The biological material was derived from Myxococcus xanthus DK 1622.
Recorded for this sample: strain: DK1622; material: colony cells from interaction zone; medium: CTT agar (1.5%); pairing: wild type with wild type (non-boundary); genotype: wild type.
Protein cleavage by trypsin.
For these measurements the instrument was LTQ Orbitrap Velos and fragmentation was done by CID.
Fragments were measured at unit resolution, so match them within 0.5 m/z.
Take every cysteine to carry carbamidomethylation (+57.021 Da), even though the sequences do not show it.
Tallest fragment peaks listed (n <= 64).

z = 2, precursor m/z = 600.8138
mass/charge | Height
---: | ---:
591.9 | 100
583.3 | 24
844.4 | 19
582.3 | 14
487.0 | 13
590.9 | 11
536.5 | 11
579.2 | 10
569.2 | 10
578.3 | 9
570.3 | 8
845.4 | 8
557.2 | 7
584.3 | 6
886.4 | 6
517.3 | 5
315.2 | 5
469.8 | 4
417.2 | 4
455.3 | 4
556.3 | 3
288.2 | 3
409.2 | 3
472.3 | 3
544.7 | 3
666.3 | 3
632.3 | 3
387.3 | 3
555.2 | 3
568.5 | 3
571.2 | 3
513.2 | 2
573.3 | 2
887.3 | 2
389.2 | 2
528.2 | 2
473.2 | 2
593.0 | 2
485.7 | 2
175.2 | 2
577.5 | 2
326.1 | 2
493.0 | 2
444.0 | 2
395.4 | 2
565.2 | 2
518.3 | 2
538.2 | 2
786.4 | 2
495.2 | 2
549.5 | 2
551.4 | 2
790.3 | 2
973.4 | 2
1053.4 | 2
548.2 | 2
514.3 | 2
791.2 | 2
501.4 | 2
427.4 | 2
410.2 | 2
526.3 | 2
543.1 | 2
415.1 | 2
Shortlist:
1) EVKPDDTQLR: 0.99
Modified residues: none; Chemical formula: C50H85N15O19; Monoisotopic mass: 1199.6146 Da; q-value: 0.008
Annotated peaks: 591.9: p-H2O^2+, 844.4: y7, 487.0: y8^2+, 536.5: y9^2+, 569.2: b5, 845.4: y7 M+1, 517.3: y4, 288.2: y2, 666.3: b6-H2O, 632.3: y5, 518.3: y4 M+1